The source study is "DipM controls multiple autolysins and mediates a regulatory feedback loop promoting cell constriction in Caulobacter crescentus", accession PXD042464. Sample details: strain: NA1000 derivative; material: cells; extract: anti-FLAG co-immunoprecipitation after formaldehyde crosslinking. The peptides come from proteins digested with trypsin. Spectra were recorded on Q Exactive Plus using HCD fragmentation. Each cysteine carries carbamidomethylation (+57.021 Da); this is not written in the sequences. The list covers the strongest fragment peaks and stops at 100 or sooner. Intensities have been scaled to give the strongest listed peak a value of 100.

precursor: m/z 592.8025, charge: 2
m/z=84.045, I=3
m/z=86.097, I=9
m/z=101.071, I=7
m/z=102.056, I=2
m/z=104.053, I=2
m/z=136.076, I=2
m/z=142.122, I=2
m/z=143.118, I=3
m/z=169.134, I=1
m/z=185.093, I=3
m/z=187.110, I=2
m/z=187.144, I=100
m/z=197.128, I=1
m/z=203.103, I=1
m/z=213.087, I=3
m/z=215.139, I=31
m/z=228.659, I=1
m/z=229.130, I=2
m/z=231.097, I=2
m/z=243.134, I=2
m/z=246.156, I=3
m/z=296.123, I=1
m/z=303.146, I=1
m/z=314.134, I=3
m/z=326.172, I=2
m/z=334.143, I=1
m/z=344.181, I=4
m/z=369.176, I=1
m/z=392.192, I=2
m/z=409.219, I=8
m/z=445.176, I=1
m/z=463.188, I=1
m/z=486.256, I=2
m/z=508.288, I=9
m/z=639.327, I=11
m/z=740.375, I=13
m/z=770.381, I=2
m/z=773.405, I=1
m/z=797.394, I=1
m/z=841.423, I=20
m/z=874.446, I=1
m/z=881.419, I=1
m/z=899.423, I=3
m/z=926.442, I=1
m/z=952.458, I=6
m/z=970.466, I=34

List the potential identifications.
1. TLETTMVYRA, probability 99%

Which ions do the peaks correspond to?
y2: 246.156
y3: 409.219
y4: 508.288
y5: 639.327
y6: 740.375
y7: 841.423
y8: 970.466
b2: 215.139
b3: 344.181
y2-NH3: 229.130
y3-NH3: 392.192
y8-H2O: 952.458
b2-H2O: 197.128
b3-H2O: 326.172
a2: 187.144
internal-TT-H2O: 185.093
internal-TT: 203.103
internal-ET-H2O: 213.087
internal-ET: 231.097
internal-LE: 243.134
internal-TTM: 334.143
internal-ETTM: 463.188
imm E-H2O: 84.045
imm L/I: 86.097
imm E: 102.056
imm M: 104.053
imm Y: 136.076

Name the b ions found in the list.
b2 and b3.